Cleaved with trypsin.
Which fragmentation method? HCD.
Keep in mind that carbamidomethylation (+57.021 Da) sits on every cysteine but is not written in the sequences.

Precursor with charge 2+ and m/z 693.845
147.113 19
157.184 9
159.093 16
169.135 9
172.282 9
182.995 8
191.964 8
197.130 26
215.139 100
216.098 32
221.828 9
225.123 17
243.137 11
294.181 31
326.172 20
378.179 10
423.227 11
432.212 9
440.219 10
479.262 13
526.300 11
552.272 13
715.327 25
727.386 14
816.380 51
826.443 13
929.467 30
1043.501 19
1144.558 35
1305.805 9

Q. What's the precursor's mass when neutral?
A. In daltons, 1385.675, from (m/z − 1.00728) × 2.

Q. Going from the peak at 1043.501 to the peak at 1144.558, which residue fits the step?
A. The match is threonine (T): gap 101.057, residue mass 101.048.

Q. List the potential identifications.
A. EITNLTYEEFK, probability 99%

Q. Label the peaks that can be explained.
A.
* 215.14 = a2
* 816.38 = y6
* 1144.56 = y9
* 216.10 = internal-TN
* 294.18 = y2
* 929.47 = y7
* 715.33 = y5
* 326.17 = b3-18
* 1043.50 = y8
* 147.11 = y1
* 225.12 = b2-18
* 552.27 = y4
* 243.14 = b2
* 423.23 = y3
* 440.22 = b4-18